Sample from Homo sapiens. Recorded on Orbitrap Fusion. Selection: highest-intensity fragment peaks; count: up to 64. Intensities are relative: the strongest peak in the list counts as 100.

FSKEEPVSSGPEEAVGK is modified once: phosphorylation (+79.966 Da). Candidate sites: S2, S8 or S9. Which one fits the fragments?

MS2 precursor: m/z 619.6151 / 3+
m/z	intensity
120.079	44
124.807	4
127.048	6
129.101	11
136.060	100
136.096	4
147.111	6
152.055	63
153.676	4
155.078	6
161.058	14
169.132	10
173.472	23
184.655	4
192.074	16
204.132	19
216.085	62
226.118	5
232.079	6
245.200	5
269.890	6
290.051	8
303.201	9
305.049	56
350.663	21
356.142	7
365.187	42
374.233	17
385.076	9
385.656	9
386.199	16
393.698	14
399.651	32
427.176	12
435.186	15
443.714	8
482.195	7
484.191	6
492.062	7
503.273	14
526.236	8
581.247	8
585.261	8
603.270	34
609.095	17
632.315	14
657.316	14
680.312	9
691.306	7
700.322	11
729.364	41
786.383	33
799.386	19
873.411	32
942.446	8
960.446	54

The evidence from b6^2 at 399.651 and y10 at 960.446 fits S2 and not S8. Take b6^2 at 399.651, y9 at 873.411 and y10 at 960.446: this evidence fits S2 and not S9. It sits on S2: FS[Phospho]KEEPVSSGPEEAVGK.

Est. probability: 99%
Peaks accounted for: 960.446 [y10] | 120.079 [imm. F] | 365.187 [y7^2] | 729.364 [y7] | 603.270 [b5-H3PO4] | 786.383 [y8] | 873.411 [y9] | 399.651 [b6^2] | 350.663 [b6-H3PO4^2] | 204.132 [y2] | 799.386 [b7-H3PO4] | 374.233 [y4] | 632.315 [y6] | 503.273 [y5] | 393.698 [y8^2] | 427.176 [internal PEEA] | 700.322 [b6-H3PO4] | 129.101 [y1-H2O] | 303.201 [y3] | 942.446 [y10-H2O] | 526.236 [internal PEEAV] | 443.714 [b8-H3PO4^2] | 356.142 [internal EEP] | 484.191 [b8-NH3^2] | 147.111 [y1] | 155.078 [internal GP]